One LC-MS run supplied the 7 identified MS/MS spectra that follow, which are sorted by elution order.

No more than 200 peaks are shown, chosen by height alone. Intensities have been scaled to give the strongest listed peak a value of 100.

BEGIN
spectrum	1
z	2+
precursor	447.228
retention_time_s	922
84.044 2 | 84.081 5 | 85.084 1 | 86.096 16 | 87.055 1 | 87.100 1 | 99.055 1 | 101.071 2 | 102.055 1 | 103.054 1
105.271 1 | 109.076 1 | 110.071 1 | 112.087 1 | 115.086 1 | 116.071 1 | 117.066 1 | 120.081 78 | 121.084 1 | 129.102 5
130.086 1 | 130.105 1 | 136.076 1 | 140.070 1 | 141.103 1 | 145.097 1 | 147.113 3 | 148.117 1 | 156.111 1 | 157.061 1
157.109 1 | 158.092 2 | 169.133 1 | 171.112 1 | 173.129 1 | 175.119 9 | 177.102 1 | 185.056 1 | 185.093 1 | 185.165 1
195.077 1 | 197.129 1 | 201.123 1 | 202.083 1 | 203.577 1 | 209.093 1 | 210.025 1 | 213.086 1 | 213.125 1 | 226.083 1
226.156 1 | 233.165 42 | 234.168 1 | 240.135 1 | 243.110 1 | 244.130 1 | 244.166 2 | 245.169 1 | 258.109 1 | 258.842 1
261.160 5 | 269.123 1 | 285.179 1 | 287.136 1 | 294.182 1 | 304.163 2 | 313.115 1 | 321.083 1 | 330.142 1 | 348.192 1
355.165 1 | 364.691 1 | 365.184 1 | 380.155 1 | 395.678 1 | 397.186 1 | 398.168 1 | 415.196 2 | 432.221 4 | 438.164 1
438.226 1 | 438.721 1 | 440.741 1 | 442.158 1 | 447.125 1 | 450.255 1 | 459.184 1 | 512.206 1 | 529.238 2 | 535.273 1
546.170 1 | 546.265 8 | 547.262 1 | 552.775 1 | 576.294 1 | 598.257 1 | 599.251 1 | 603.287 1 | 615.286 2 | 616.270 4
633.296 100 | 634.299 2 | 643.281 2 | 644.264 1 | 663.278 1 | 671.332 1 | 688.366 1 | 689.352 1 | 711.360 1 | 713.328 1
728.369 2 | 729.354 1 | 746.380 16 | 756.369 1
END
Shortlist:
* FLSNQER: very strong
Labelled peaks: {"84.04": "immonium E-H2O", "86.10": "immonium L/I", "87.06": "immonium N", "87.10": "immonium L/I 13C", "101.07": "immonium Q", "102.06": "immonium E", "112.09": "immonium R-NH3", "120.08": "immonium F", "121.08": "immonium F 13C", "157.11": "y1-H2O", "158.09": "y1-NH3", "173.13": "LS-CO internal", "175.12": "y1", "201.12": "LS internal", "202.08": "SN internal", "233.17": "a2", "234.17": "a2 13C", "243.11": "NQ internal", "258.11": "QE internal", "261.16": "b2", "287.14": "y2-NH3", "304.16": "y2", "330.14": "SNQ internal", "348.19": "b3", "364.69": "y6-H2O 2+", "365.18": "y6-NH3 2+", "415.20": "y3-NH3", "432.22": "y3", "438.23": "precursor-H2O 2+", "459.18": "SNQE internal", "529.24": "y4-NH3", "546.27": "y4", "615.29": "y5-H2O", "616.27": "y5-NH3", "633.30": "y5", "634.30": "y5 13C", "728.37": "y6-H2O", "729.35": "y6-NH3", "746.38": "y6"}

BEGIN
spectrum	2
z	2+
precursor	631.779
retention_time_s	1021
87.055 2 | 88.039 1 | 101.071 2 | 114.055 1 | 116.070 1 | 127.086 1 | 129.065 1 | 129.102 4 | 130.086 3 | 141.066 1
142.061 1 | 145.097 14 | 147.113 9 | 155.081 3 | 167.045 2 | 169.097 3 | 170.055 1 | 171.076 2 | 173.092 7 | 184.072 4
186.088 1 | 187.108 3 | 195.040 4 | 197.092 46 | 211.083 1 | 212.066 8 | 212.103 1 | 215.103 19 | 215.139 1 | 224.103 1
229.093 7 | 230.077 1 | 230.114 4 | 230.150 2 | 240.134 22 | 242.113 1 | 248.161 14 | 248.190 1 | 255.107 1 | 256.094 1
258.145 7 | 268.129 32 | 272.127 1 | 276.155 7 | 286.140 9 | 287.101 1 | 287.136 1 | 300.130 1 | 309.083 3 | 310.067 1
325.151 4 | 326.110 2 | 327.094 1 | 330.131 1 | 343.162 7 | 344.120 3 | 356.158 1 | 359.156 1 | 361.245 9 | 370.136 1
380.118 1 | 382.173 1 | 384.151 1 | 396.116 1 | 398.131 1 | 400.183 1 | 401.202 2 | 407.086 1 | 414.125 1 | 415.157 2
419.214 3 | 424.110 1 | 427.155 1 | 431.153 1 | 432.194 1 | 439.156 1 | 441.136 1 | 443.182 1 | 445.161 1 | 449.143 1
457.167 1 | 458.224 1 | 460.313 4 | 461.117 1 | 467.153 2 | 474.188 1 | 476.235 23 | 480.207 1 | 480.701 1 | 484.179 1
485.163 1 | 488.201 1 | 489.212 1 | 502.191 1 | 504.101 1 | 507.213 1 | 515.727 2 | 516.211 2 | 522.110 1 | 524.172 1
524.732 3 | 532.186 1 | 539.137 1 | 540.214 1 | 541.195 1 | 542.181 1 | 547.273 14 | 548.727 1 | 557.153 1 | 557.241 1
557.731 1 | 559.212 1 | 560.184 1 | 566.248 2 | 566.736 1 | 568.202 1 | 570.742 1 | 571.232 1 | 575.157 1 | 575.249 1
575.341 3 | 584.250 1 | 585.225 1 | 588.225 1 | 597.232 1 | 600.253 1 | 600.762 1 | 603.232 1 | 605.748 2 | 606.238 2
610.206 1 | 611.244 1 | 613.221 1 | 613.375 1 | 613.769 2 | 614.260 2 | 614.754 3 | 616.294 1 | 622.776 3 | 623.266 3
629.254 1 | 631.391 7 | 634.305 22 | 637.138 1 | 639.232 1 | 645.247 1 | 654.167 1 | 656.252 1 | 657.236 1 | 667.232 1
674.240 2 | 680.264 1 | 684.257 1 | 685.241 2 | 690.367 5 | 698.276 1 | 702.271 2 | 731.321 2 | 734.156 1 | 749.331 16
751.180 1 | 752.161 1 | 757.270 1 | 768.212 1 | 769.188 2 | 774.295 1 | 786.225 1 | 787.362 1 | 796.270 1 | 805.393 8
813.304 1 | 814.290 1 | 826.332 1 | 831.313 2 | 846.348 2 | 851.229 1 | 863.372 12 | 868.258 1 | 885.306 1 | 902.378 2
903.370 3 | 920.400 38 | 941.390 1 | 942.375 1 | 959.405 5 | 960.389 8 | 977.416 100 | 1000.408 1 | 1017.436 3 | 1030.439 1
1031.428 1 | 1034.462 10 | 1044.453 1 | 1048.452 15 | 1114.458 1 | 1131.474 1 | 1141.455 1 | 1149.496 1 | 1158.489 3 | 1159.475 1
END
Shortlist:
* NNNDDDDVITK: very strong
Labelled peaks: {"87.06": "a1", "88.04": "immonium D", "129.10": "y1-H2O", "130.09": "y1-NH3", "147.11": "y1", "211.08": "b2-H2O", "212.07": "b2-NH3", "229.09": "b2", "230.15": "y2-H2O", "248.16": "y2", "326.11": "b3-NH3", "361.25": "y3", "441.14": "b4-NH3", "460.31": "y4", "566.25": "y10-NH3 2+", "575.34": "y5", "622.78": "precursor-H2O 2+", "623.27": "precursor-NH3 2+", "690.37": "y6", "786.23": "b7-NH3", "805.39": "y7", "1017.44": "y9-NH3", "1034.46": "y9", "1131.47": "y10-NH3"}

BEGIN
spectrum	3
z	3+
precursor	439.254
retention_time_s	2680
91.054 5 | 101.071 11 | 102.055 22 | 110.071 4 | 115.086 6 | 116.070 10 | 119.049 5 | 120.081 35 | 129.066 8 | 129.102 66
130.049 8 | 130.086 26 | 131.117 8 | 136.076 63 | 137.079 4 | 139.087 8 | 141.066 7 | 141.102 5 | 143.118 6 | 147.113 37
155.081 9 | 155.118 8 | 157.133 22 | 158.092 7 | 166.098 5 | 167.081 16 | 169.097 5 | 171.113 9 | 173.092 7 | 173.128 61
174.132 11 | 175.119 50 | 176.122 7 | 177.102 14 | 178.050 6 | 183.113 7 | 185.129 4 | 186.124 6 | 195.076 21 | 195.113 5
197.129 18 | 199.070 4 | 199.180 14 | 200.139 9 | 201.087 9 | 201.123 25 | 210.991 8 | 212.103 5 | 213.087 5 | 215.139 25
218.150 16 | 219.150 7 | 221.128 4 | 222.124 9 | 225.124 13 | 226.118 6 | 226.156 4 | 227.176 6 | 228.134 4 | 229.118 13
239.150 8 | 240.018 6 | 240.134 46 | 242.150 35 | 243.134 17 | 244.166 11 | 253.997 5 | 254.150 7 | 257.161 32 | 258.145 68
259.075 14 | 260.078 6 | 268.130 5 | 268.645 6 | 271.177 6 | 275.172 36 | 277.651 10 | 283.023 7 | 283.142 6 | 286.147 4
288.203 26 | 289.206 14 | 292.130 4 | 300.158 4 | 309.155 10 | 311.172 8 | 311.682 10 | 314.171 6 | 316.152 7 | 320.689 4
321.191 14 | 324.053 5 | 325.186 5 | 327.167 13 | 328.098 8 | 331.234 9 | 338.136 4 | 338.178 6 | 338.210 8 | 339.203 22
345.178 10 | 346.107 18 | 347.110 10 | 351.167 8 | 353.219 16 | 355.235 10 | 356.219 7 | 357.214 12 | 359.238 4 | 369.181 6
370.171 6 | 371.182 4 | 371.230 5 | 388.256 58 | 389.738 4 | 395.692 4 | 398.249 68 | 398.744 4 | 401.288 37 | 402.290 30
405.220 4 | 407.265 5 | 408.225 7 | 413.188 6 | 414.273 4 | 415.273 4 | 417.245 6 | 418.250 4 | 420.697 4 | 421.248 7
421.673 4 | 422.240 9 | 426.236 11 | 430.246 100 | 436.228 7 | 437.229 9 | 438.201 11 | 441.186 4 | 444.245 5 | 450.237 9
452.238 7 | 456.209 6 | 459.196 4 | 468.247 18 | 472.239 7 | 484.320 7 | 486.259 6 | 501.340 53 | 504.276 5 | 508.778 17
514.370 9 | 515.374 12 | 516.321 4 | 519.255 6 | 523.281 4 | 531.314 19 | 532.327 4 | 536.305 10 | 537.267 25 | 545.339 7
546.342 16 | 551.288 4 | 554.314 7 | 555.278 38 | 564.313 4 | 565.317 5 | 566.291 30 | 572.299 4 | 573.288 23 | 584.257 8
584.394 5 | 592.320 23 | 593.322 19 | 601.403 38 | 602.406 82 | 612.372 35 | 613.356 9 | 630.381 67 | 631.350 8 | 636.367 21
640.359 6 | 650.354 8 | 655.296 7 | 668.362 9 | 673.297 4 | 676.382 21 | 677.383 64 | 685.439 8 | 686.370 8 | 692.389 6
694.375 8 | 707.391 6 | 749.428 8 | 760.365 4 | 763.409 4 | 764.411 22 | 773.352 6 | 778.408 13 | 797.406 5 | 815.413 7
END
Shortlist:
* EKVESIEILQK: very strong
Labelled peaks: {"101.07": "immonium Q", "102.06": "a1", "129.10": "y1-H2O", "130.09": "y1-NH3", "147.11": "y1", "240.13": "b2-H2O", "257.16": "y2-H2O", "258.15": "b2", "275.17": "y2", "316.15": "VES internal", "338.21": "IEI-H2O internal", "339.20": "b3-H2O", "355.24": "ILQ internal", "356.22": "IEI internal", "357.21": "b3", "371.23": "y3-NH3", "388.26": "y3", "444.25": "KVES internal", "468.25": "b4-H2O", "486.26": "b4", "501.34": "y4", "555.28": "b5-H2O", "573.29": "b5", "612.37": "y5-H2O", "613.36": "y5-NH3", "630.38": "y5", "668.36": "b6-H2O", "686.37": "b6", "797.41": "b7-H2O", "815.41": "b7"}
Probable co-eluting peptide: LGAAFIER, charge 2, m/z 438.75; its peaks: b2 171.11, y1 175.12, b3 242.15, y3 417.25, y4 564.31, y7 763.41

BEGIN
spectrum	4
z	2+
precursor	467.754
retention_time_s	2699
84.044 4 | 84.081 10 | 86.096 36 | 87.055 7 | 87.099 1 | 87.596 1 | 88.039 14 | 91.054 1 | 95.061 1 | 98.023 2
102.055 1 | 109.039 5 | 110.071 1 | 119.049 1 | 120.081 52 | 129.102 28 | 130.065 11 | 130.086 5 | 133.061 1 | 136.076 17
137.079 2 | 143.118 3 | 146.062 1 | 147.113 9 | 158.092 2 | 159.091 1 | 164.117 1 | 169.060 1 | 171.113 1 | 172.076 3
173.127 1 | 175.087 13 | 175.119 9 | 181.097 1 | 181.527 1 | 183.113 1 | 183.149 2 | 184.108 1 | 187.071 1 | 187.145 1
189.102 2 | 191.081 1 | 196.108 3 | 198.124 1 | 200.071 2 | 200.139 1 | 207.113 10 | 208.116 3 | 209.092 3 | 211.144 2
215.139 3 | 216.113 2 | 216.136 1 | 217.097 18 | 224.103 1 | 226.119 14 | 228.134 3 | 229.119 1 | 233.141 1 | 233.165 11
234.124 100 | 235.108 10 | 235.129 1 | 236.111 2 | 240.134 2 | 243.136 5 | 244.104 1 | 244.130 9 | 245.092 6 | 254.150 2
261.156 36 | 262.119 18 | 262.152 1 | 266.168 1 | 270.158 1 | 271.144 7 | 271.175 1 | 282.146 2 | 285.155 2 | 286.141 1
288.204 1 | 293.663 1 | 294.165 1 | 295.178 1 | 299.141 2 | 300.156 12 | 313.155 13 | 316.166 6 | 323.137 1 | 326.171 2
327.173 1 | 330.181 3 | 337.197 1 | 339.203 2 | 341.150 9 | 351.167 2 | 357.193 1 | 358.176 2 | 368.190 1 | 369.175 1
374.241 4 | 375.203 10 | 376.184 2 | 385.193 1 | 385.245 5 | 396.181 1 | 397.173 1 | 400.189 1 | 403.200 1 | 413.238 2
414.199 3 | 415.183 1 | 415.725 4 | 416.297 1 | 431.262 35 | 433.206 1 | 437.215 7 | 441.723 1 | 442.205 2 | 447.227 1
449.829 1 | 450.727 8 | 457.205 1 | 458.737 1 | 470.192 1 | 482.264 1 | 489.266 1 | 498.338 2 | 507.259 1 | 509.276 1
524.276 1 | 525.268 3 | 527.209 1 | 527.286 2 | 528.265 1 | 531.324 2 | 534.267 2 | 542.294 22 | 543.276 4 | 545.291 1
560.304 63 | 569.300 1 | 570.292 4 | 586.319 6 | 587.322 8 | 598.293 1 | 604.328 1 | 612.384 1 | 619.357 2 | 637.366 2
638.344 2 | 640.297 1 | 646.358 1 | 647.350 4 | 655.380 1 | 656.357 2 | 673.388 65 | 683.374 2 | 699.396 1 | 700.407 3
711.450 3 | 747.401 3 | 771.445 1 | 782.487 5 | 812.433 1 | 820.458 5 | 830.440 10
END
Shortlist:
* NFIEGLNK: very strong
Labelled peaks: {"84.04": "immonium E-H2O", "84.08": "immonium K-NH3", "86.10": "immonium L/I", "87.06": "a1", "87.10": "immonium L/I 13C", "102.06": "immonium E", "120.08": "immonium F", "129.10": "y1-H2O", "130.09": "y1-NH3", "143.12": "GL-CO internal", "147.11": "y1", "169.06": "EG-H2O internal", "171.11": "GL internal", "187.07": "EG internal", "200.14": "LN-CO internal", "215.14": "IE-CO internal", "216.14": "y4 2+", "228.13": "LN internal", "234.12": "a2", "235.13": "a2 13C", "243.14": "IE internal", "244.13": "y2-NH3", "245.09": "b2-NH3", "261.16": "y2", "262.12": "b2", "282.15": "IEG-H2O internal", "285.16": "GLN internal", "300.16": "IEG internal", "337.20": "y6 2+", "357.19": "b3-H2O", "358.18": "b3-NH3", "374.24": "y3", "375.20": "b3", "413.24": "IEGL internal", "414.20": "EGLN internal", "431.26": "y4", "447.23": "FIEG internal", "542.29": "y5-H2O", "543.28": "y5-NH3", "560.30": "y5", "655.38": "y6-H2O", "656.36": "y6-NH3", "673.39": "y6", "820.46": "y7"}

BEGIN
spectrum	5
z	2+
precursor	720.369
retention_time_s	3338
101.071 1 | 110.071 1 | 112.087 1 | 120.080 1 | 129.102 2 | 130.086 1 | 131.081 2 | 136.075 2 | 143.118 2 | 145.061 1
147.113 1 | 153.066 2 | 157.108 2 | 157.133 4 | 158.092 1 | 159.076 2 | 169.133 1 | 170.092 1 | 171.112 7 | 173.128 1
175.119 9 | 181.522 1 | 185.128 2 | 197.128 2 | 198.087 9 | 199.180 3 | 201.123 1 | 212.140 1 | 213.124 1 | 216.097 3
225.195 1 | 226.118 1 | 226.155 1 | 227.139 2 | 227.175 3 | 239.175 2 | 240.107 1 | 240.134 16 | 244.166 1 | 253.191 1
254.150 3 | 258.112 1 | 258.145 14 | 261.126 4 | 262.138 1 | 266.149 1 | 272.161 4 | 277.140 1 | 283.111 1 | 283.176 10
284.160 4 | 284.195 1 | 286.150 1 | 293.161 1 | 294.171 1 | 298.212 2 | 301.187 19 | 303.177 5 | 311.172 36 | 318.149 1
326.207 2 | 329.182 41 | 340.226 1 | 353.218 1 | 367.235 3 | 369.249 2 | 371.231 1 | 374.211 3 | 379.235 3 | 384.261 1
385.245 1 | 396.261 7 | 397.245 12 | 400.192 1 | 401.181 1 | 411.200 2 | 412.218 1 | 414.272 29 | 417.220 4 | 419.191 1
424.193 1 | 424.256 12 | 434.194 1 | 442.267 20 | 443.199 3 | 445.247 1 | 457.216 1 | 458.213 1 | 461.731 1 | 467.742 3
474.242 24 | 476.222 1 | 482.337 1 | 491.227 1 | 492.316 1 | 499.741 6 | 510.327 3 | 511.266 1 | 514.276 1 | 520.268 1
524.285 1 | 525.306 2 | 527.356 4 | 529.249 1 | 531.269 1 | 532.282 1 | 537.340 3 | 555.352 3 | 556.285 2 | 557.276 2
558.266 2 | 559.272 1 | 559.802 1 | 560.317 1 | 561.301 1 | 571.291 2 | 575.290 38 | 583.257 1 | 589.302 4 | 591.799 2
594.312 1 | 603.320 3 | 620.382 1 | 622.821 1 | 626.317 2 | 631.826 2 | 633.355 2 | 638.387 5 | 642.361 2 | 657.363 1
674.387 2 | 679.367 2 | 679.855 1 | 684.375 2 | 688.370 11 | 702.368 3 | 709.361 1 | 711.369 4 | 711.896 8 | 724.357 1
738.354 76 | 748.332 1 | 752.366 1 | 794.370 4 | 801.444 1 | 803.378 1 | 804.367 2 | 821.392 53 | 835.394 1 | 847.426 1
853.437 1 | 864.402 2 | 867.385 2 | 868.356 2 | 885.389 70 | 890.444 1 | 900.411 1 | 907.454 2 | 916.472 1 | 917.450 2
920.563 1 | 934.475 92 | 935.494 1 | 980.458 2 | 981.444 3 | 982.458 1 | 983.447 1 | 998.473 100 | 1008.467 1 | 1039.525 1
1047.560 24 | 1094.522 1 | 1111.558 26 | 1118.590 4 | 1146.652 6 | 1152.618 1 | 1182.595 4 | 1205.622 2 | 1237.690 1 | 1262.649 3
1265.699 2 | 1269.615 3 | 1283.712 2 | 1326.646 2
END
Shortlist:
* LGSAILM(+15.99)YTGNQR: very strong
Labelled peaks: {"101.07": "immonium Q", "112.09": "immonium R-NH3", "131.08": "SA-CO internal", "136.08": "immonium Y", "143.12": "a2", "145.06": "GS internal", "157.11": "y1-H2O", "157.13": "AI-CO internal", "158.09": "y1-NH3", "159.08": "SA internal", "171.11": "b2", "175.12": "y1", "185.13": "AI internal", "198.09": "GSA-H2O internal", "199.18": "IL-CO internal", "216.10": "GSA internal", "227.18": "IL internal", "240.13": "b3-H2O", "254.15": "SAI-H2O internal", "258.15": "b3", "261.13": "LM(+15.99) internal", "272.16": "SAI internal", "286.15": "y2-NH3", "298.21": "AIL internal", "301.19": "a4", "303.18": "y2", "311.17": "b4-H2O", "329.18": "b4", "374.21": "ILM(+15.99) internal", "385.25": "SAIL internal", "400.19": "y3-NH3", "401.18": "TGNQ internal", "411.20": "y7-CH4SO 2+", "414.27": "a5", "417.22": "y3", "424.19": "LM(+15.99)Y internal", "424.26": "b5-H2O", "434.19": "y7-H2O 2+", "442.27": "b5", "443.20": "y7 2+", "445.25": "AILM(+15.99) internal", "457.22": "y4-NH3", "467.74": "y8-CH4SO 2+", "474.24": "y4", "491.23": "y8-NH3 2+", "499.74": "y8 2+", "524.29": "y9-CH4SO 2+", "527.36": "a6", "537.34": "b6-H2O", "555.35": "b6", "556.29": "y9 2+", "557.28": "y5-H2O", "558.27": "y5-NH3", "559.27": "y5-NH3 13C", "559.80": "y10-CH4SO 2+", "575.29": "y5", "591.80": "y10 2+", "626.32": "y11-H2O 2+", "638.39": "b7-CH4SO", "684.38": "b7-H2O", "688.37": "precursor-CH4SO 2+", "711.37": "precursor-H2O 2+", "738.35": "y6", "821.39": "y7-CH4SO", "867.39": "y7-H2O", "868.36": "y7-NH3", "885.39": "y7", "934.48": "y8-CH4SO", "980.46": "y8-H2O", "981.44": "y8-NH3", "998.47": "y8", "1047.56": "y9-CH4SO", "1094.52": "y9-NH3", "1111.56": "y9", "1118.59": "y10-CH4SO", "1182.60": "y10", "1205.62": "y11-CH4SO", "1262.65": "y12-CH4SO", "1326.65": "y12"}

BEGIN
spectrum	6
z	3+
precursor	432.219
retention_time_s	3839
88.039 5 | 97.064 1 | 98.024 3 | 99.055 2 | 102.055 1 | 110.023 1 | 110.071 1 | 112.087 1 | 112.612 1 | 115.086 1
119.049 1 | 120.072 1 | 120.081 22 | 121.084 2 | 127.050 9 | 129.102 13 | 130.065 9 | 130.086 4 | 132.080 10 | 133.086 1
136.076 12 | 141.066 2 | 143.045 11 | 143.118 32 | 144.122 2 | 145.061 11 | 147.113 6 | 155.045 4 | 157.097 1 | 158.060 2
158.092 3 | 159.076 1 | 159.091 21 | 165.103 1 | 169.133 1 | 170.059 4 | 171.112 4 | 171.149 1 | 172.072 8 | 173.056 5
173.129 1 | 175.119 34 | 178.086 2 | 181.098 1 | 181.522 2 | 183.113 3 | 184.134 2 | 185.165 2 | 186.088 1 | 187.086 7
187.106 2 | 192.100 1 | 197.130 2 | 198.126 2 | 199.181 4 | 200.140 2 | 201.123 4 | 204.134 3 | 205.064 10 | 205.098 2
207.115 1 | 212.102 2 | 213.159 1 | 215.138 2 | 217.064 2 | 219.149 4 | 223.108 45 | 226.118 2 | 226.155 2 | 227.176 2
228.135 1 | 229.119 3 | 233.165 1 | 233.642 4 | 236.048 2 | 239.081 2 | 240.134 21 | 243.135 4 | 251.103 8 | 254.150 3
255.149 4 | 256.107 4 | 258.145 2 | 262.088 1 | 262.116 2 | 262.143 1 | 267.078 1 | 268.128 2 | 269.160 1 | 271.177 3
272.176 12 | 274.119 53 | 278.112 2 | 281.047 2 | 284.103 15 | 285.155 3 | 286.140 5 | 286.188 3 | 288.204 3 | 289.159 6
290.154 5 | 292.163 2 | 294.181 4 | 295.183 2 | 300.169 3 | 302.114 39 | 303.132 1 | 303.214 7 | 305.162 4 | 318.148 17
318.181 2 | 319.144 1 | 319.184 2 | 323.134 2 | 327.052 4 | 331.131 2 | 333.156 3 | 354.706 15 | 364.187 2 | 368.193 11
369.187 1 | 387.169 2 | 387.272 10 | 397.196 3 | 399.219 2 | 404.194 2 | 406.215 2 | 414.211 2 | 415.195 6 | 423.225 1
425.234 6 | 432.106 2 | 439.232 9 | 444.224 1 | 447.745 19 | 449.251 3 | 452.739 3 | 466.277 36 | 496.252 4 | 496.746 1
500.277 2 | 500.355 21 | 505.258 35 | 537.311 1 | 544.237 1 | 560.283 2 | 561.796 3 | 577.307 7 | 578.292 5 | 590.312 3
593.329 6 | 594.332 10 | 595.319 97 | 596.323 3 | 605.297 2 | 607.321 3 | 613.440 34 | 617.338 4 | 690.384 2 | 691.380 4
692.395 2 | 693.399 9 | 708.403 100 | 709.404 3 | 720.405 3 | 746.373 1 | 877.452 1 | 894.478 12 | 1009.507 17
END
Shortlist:
* DGIDWIEYKR: very strong
Labelled peaks: {"88.04": "a1", "102.06": "immonium E", "112.09": "immonium R-NH3", "136.08": "immonium Y", "143.12": "GI-CO internal", "144.12": "GI-CO internal 13C", "145.06": "a2", "155.05": "b2-H2O", "158.09": "y1-NH3", "159.09": "immonium W", "171.11": "GI internal", "173.06": "b2", "175.12": "y1", "201.12": "ID-CO internal", "215.14": "IE-CO internal", "229.12": "ID internal", "233.64": "y3 2+", "243.14": "IE internal", "258.15": "a3", "268.13": "b3-H2O", "272.18": "WI-CO internal", "274.12": "DW-CO internal", "286.14": "b3", "286.19": "y2-NH3", "289.16": "y4-H2O 2+", "292.16": "YK internal", "300.17": "WI internal", "302.11": "DW internal", "303.21": "y2", "354.71": "y5 2+", "415.20": "IDW internal", "439.23": "y6-NH3 2+", "447.75": "y6 2+", "449.25": "y3-NH3", "466.28": "y3", "496.25": "y7-H2O 2+", "496.75": "y7-NH3 2+", "505.26": "y7 2+", "544.24": "DWIE internal", "561.80": "y8 2+", "577.31": "y4-H2O", "578.29": "y4-NH3", "590.31": "y9 2+", "595.32": "y4", "596.32": "y4 13C", "691.38": "y5-NH3", "708.40": "y5", "709.40": "y5 13C", "877.45": "y6-NH3", "894.48": "y6", "1009.51": "y7"}

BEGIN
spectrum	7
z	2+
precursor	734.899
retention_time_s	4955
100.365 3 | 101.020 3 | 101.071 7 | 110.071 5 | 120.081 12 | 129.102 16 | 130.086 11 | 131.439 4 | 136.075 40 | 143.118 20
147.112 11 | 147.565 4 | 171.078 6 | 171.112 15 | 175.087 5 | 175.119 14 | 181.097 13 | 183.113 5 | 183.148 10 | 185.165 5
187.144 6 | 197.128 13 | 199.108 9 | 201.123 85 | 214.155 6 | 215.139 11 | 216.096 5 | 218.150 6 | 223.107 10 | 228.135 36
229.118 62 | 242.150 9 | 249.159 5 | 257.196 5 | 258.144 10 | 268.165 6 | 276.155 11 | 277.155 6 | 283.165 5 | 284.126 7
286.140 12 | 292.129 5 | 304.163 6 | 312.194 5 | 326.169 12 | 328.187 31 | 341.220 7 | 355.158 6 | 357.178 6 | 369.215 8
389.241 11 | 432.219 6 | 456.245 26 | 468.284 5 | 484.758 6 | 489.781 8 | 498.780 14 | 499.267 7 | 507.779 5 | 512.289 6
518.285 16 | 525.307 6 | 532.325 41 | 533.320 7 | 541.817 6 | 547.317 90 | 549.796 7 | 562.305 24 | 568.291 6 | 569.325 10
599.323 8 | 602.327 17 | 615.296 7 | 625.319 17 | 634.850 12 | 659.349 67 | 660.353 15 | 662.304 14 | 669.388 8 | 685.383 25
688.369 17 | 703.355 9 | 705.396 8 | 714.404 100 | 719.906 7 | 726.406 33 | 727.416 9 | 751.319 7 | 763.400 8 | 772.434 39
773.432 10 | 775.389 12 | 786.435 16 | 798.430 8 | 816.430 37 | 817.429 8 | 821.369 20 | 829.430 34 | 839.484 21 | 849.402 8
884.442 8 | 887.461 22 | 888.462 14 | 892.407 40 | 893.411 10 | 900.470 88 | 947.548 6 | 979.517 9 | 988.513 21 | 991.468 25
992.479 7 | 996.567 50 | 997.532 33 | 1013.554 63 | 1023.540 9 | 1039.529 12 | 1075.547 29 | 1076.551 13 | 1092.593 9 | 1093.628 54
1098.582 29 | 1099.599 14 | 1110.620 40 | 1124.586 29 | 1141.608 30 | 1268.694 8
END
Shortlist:
* DLVQIADPVEIEK: very strong
Labelled peaks: {"101.07": "immonium Q", "129.10": "y1-H2O", "130.09": "y1-NH3", "147.11": "y1", "201.12": "a2", "229.12": "b2", "258.14": "y2-H2O", "276.16": "y2", "284.13": "ADP internal", "326.17": "PVE internal", "328.19": "b3", "341.22": "LVQ internal", "389.24": "y3", "456.25": "b4", "518.29": "y4", "562.31": "y10-H2O 2+", "569.33": "b5", "714.40": "y6", "829.43": "y7", "900.47": "y8", "1013.55": "y9", "1124.59": "y10-NH3", "1141.61": "y10"}
Probable co-eluting peptide: KKFETLSYLPPLTPEQLAK, charge 3, m/z 735.09; its peaks: y2 218.15, b2 257.20, y6 685.38, y7 786.44, y9 996.57, b8 997.53, y10 1093.63, b9 1110.62

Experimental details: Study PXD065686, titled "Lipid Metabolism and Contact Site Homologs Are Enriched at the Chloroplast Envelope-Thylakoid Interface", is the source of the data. Organism: Lathyrus oleraceus. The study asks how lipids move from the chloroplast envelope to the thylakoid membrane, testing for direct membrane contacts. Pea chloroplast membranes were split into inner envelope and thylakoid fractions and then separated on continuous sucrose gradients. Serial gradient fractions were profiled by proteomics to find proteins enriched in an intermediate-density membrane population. Sample conditions: material: chloroplast membrane fraction; extract: sucrose gradient membrane fraction, in-gel tryptic digest. The proteins were cleaved with trypsin. The experiment used Orbitrap Eclipse as its mass spectrometer.